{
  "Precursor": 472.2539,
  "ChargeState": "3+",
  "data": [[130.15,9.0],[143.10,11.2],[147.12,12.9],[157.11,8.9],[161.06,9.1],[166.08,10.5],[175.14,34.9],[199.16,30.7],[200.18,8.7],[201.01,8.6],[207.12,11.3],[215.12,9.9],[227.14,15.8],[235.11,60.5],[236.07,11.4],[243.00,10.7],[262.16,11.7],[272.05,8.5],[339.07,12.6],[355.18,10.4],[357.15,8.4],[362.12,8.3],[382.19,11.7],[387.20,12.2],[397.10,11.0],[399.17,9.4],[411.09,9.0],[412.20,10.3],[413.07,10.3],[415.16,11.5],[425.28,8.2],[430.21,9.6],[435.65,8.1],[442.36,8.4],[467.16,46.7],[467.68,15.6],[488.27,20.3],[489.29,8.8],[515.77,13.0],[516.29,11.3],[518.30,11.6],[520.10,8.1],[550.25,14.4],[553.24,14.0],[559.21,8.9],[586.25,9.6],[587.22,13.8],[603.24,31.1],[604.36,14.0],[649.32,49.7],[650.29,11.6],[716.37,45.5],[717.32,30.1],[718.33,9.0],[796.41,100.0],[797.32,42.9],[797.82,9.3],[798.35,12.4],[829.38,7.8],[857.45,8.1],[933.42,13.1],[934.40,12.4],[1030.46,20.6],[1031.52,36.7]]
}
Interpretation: VDGIPHFVFLDR (prob. 99%)
Precursor error: -0.4 ppm
Intensity explained: 37%
Bonds covered: 8 of 11
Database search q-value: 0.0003
Species: Trichodesmium erythraeum
Assigned peaks:
y1-H2O	157.11
y1	175.14
b2	215.12
b3	272.05
a4	357.15
y9 3+	382.19
y6 2+	399.17
y7 2+	467.16
y8 2+	515.77
y4	550.25
y5	649.32
y5 isotope	650.29
y6	796.41
y6 isotope	797.32
y7	933.42
y8	1030.46

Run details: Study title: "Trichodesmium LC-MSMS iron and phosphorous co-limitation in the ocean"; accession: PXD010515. Material from Trichodesmium erythraeum IMS101 was analysed. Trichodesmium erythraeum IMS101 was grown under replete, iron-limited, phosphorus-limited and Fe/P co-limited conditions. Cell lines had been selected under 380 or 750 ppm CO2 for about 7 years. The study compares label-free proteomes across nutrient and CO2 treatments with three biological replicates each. Recorded for this sample: strain: IMS101. Digestion of the proteins employed trypsin. Data acquired on Orbitrap Fusion. Fragment m/z values are accurate only to about 0.5.